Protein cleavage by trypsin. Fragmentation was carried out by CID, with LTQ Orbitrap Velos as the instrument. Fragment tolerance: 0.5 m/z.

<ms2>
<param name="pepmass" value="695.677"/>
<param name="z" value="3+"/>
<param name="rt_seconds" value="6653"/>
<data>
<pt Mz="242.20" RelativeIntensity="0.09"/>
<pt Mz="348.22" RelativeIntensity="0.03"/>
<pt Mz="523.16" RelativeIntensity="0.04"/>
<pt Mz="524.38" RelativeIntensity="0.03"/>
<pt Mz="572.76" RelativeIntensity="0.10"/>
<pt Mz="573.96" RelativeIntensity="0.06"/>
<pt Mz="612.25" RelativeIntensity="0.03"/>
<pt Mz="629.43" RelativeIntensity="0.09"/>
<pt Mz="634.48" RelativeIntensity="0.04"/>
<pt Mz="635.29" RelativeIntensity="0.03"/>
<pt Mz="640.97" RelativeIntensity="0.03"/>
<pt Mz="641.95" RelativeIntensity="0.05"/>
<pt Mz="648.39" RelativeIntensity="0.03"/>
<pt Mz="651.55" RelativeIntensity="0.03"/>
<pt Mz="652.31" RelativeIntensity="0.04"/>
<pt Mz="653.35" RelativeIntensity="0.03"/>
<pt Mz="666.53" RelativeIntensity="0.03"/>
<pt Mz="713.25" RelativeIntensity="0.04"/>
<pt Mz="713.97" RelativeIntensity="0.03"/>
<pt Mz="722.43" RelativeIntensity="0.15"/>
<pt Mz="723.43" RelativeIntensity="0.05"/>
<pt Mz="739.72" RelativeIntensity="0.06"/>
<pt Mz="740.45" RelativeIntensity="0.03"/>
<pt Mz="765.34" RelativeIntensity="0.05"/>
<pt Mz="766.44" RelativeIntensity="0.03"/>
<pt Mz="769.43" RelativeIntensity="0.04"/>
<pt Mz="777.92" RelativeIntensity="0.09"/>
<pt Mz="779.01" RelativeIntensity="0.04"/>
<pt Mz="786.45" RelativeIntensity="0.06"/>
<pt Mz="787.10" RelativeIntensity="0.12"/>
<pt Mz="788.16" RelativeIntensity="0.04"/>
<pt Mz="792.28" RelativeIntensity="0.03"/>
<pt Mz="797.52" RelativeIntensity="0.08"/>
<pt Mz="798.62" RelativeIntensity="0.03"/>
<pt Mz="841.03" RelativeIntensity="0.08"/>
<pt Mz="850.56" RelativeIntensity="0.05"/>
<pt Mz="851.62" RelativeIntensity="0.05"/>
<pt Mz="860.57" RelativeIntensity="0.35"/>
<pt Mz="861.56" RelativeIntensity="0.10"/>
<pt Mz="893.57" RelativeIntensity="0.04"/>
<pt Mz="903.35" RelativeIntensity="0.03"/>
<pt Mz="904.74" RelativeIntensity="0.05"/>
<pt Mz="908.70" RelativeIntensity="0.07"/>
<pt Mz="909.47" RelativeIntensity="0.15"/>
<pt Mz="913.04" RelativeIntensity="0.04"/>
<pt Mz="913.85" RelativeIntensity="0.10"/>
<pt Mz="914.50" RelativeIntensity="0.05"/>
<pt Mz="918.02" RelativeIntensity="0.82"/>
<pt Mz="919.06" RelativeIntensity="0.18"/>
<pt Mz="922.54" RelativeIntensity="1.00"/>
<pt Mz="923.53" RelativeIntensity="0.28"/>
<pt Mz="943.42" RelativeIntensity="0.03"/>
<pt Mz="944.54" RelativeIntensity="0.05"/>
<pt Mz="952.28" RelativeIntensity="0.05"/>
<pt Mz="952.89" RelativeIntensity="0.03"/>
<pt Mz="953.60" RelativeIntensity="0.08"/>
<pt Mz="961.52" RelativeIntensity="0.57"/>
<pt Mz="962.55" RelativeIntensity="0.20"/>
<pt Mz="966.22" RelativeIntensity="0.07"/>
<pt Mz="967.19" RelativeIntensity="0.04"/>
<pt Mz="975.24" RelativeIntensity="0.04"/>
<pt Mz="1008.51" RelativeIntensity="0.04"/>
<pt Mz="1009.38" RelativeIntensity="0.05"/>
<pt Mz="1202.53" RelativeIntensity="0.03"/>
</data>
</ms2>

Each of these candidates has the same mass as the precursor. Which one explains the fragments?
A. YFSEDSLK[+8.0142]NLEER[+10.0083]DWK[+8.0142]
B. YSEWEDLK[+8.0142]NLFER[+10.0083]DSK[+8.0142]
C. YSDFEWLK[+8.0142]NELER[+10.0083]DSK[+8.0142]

Option: C; peptide: YSDFEWLK[+8.0142]NELER[+10.0083]DSK[+8.0142].

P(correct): 0.99
Peak labels:
242.20 → y2
523.16 → y4
652.31 → y5
765.34 → y6
1008.51 → y8
572.76 → y9 2+
629.43 → y10 2+
722.43 → y11 2+
787.10 → y12 2+
860.57 → y13 2+
918.02 → y14 2+
961.52 → y15 2+
922.54 → b14 2+
777.92 → y12-H2O 2+
348.22 → b3-H2O
913.85 → b14-H2O 2+ or b14-NH3 2+
766.44 → y6 iso1